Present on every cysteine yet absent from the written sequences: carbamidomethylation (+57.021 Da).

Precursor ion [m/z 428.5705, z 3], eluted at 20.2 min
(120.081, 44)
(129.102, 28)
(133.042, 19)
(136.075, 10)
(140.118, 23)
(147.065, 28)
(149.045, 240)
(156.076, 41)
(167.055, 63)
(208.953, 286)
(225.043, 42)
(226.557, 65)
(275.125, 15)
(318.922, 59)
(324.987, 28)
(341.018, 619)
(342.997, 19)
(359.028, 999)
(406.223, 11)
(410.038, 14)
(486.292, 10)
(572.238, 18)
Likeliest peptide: QPQYAPLPIEK [60%]
Observed mass: 1282.690 Da
Labelled peaks: 129.102 y1-H2O | 136.075 immonium Y | 486.292 y4

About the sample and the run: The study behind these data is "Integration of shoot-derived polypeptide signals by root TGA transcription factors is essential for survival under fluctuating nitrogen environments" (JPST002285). Source organism: Arabidopsis thaliana. Co-immunoprecipitation proteomics from Arabidopsis analysed on an Orbitrap Exploris 480. Cleaved with trypsin. Instrument = Orbitrap Exploris 480; fragmentation = HCD.